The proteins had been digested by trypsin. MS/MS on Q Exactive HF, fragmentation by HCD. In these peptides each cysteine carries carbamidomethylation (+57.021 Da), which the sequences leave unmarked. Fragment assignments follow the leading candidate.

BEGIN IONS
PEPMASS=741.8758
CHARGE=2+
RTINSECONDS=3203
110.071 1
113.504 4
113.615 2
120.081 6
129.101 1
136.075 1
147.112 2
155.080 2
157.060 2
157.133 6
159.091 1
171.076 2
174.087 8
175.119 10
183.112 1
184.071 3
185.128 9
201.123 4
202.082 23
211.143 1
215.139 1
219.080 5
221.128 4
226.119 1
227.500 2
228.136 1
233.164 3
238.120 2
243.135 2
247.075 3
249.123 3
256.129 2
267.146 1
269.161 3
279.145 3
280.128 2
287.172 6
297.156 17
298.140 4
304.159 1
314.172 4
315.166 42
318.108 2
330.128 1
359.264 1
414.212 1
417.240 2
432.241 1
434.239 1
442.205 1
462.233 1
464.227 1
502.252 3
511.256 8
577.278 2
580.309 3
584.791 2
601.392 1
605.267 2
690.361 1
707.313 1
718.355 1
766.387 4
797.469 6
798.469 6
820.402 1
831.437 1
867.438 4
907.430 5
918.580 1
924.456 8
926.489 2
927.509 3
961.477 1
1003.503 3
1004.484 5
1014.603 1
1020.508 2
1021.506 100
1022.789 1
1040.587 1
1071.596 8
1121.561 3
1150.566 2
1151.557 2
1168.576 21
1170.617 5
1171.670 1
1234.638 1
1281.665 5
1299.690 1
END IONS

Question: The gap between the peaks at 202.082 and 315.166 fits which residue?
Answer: Observed difference: 113.084. Matching residue: leucine or isoleucine (L/I). Residue mass: 113.084.

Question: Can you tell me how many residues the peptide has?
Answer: The peptide has 12 residues.

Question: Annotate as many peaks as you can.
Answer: 1021.506: y8, 315.166: b3, 202.082: b2, 1168.576: y9, 297.156: b3-18, 175.119: y1, 924.456: y7, 511.256: y8^2, 174.087: a2, 287.172: a3, 120.081: imm. F, 1004.484: y8-17, 907.430: y7-17, 1281.665: y10, 298.140: b3-17, 766.387: y5, 201.123: int. SL, 867.438: y6, 502.252: y8-18^2, 580.309: y4, 184.071: b2-18, 1003.503: y8-18, 256.129: int. PGT, 243.135: int. LE, 238.120: int. PGT-18, 417.240: y3, 605.267: int. PGTWY, 584.791: y9^2, 155.080: int. PG, 1151.557: y9-17, 1150.566: y9-18, 304.159: y2, 215.139: int. LE-28, 718.355: int. PGTWYL, 442.205: int. PGTW, 462.233: b4, 136.075: imm. Y, 159.091: imm. W, 183.112: int. SL-18, 434.239: a4

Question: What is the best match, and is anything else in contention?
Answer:
* NSLFPGTWYLER, 99%
Likely interfering peptide: ALEVGGDLQLELVK/2 at m/z 742.42, with 147.112: y1, 185.128: b2, 314.172: b3, 359.264: y3, 601.392: y5, 1071.596: y10